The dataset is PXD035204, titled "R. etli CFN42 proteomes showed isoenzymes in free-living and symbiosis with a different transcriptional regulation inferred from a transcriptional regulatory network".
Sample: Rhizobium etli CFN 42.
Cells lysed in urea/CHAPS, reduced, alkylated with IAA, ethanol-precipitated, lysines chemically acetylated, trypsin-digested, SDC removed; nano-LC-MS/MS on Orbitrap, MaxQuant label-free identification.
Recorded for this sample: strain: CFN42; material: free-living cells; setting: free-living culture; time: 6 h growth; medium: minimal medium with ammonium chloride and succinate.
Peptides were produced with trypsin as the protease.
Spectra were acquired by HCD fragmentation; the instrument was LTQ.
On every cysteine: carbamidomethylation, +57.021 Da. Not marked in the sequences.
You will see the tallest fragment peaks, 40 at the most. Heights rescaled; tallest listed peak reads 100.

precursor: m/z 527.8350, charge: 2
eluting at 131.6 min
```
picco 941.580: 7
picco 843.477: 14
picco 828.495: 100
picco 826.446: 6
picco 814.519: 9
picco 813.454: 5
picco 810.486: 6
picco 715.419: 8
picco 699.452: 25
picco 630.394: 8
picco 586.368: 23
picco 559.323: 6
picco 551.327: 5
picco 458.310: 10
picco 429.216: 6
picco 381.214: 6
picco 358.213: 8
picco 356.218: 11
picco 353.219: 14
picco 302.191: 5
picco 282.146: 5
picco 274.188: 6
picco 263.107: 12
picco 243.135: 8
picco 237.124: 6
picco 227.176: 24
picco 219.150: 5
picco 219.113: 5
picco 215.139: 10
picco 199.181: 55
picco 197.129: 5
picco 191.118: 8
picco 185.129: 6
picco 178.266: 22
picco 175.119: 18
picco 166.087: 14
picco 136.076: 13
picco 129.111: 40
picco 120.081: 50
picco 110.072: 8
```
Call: LIEIQALVR (firm, 99%)
PTMs: none | Calculated monoisotopic mass: 1053.6546 Da | Precursor error: +0.8 ppm | Backbone bonds with an ion: 7 of 8 | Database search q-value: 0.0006 | Protein: Methanol dehydrogenase regulator MoxR-like protein (RHE_CH03052, Q2K5R7) | Location: 223-231 | Residues whose order the peaks leave open: A6-L7
Fragment annotation: 175.119 is y1; 274.188 is y2; 458.310 is y4; 586.368 is y5; 699.452 is y6; 828.495 is y7; 941.580 is y8; 227.176 is b2; 356.218 is b3; 810.486 is y7-H2O; 199.181 is a2; 185.129 is AL internal; 215.139 is IE-CO internal; 243.135 is IE internal